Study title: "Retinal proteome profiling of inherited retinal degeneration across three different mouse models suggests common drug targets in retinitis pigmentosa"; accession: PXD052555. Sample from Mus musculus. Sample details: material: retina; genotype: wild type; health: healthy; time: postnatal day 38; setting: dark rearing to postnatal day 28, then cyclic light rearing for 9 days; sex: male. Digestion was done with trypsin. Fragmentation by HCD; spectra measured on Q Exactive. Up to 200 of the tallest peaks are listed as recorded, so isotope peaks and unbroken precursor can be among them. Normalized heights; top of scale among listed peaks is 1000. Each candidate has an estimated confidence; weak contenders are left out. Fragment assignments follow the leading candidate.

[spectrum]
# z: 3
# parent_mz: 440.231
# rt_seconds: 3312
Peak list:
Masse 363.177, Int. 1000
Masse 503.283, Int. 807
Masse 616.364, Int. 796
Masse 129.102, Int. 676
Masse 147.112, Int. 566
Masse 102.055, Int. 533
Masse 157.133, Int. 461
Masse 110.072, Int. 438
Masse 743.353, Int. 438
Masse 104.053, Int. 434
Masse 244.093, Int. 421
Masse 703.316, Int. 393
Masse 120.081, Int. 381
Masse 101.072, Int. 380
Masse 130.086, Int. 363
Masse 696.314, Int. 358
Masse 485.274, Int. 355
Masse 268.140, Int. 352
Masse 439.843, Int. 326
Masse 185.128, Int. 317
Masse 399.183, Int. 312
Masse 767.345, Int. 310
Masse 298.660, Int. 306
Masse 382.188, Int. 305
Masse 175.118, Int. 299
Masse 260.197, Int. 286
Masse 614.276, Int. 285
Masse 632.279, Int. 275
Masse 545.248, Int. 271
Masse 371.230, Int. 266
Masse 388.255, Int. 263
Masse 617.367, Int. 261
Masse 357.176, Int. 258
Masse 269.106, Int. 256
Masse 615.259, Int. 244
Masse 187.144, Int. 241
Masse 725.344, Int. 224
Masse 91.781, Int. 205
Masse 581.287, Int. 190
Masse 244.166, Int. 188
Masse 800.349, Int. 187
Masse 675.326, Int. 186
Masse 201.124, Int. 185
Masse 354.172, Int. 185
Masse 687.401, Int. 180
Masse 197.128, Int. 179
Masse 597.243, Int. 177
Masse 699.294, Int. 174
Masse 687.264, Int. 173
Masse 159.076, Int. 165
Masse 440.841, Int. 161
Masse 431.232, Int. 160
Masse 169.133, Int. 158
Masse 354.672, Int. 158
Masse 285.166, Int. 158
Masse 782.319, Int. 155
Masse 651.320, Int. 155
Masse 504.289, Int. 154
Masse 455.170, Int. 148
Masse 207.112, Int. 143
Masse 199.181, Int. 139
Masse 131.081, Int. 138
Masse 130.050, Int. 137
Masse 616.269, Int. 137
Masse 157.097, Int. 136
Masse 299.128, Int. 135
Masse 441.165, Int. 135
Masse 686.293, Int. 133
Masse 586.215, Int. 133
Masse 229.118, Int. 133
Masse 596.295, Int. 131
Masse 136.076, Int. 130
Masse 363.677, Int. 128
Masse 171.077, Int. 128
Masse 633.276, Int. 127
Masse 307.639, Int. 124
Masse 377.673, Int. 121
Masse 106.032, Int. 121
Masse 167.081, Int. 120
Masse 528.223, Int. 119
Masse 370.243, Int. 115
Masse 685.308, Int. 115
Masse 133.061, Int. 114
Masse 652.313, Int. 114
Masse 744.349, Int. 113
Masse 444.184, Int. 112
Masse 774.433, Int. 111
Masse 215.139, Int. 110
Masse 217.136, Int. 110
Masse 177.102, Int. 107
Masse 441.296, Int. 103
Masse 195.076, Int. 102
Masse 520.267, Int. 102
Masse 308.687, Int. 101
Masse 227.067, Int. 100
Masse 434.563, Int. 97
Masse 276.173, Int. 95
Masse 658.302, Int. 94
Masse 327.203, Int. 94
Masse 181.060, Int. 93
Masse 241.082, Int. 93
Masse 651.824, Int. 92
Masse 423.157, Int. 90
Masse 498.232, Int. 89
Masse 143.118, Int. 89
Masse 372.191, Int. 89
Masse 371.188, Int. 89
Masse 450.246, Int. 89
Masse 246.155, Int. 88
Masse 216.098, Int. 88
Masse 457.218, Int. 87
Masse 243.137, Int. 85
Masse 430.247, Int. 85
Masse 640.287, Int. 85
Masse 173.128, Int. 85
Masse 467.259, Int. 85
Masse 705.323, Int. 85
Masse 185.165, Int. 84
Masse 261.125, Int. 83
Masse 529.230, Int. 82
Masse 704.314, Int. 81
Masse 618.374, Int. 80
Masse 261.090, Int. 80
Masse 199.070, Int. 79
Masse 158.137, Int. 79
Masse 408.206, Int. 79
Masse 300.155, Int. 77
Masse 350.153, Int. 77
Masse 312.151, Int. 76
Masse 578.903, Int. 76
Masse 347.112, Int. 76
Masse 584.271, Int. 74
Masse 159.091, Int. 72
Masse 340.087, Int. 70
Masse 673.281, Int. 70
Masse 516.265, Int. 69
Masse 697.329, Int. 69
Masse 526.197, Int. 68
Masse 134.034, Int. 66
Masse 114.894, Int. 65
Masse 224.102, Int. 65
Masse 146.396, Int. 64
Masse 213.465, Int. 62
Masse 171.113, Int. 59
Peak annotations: 101.072 [a1] | 102.055 [immonium E] | 104.053 [immonium M] | 129.102 [y1-H2O] | 130.086 [y1-NH3] | 147.112 [y1] | 243.137 [y4-H2O++] | 260.197 [y2] | 268.140 [b2-NH3] | 285.166 [b2] | 300.155 [int. ALD] | 307.639 [b5-H2O++] | 308.687 [y5++] | 357.176 [int. LDQ] | 370.243 [y3-H2O] | 371.230 [y3-NH3] | 388.255 [y3] | 399.183 [b3-NH3] | 485.274 [y4-H2O] | 503.283 [y4] | 504.289 [y4 isotope] | 528.223 [b4-NH3] | 529.230 [b4-NH3 isotope] | 545.248 [b4] | 614.276 [b5-H2O] | 615.259 [b5-NH3] | 616.364 [y5] | 617.367 [y5 isotope] | 618.374 [y5 2nd isotope] | 632.279 [b5] | 675.326 [a6] | 685.308 [b6-H2O] | 686.293 [b6-NH3] | 687.401 [y6] | 703.316 [b6] | 704.314 [b6 isotope] | 774.433 [y7]
Proposed peptide: QRMESALDQLK
Confidence: almost certain, 99%
Bonds covered: 8 of 10; Residues whose order the peaks leave open: Q1-R2, M3-E4